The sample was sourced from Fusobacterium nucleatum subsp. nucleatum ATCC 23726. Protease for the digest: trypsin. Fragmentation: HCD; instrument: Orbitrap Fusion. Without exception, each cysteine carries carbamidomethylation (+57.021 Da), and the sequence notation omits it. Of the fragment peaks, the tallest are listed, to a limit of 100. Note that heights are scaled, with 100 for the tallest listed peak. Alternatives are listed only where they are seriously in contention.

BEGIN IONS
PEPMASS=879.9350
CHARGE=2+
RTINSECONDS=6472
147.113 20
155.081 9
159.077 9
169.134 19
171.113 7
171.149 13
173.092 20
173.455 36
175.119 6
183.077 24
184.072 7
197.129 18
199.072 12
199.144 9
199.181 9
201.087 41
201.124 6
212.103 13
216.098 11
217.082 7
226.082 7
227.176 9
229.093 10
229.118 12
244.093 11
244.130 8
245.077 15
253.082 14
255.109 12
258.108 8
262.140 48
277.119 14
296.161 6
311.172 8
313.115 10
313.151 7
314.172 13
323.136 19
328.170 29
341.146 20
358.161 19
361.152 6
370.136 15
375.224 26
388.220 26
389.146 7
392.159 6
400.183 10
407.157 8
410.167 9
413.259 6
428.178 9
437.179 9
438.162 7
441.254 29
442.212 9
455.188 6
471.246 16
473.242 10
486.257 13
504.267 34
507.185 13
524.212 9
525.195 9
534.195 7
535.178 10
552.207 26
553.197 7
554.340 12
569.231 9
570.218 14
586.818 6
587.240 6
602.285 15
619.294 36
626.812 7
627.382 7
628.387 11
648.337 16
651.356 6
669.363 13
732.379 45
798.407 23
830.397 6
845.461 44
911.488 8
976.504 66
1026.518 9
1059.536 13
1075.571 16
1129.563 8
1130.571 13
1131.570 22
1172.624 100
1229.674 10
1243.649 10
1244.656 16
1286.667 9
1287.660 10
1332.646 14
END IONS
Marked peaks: 147.11 y1 +K | 262.14 y2 +D | 375.22 y3 +I | 504.27 y4 +E | 619.29 y5 +D | 732.38 y6 +L | 845.46 y7 +L | 976.50 y8 +M | 1075.57 y9 +V | 1172.62 y10 +P | 586.82 y10^2+ | 1286.67 y11 +N | 201.09 b2 +EA | 258.11 b3 +G | 587.24 b6 +TNN | 244.13 y2-H2O | 486.26 y4-H2O | 183.08 b2-H2O | 341.15 b4-H2O | 455.19 b5-H2O | 569.23 b6-H2O | 570.22 b6-NH3 | 173.09 a2 | 159.08 internal-GT | 169.13 internal-PV-CO | 197.13 internal-PV | 199.18 internal-LL-CO | 201.12 internal-LD-CO | 212.10 internal-NP | 216.10 internal-TN | 217.08 internal-DE-CO | 227.18 internal-LL | 229.09 internal-NN | 229.12 internal-LD | 245.08 internal-DE | 311.17 internal-NPV | 328.17 internal-PVM | 358.16 internal-LDE | 441.25 internal-PVML | 442.21 internal-NPVM | 471.25 internal-LLDE | 473.24 internal-MLLD | 554.34 internal-PVMLL | 669.36 internal-PVMLLD | 1287.66 y11 13C
Possible sequences:
1) EAGTNNPVMLLDEIDK | near certain, 99%
Modified residues: none
Elemental formula: C74H123N19O28S
Error: +2.8 ppm
Explained intensity: 59%
Organism: Fusobacterium nucleatum
Observed mass: 1757.855 Da
Residues whose order the peaks leave open: E1-A2, T4-N5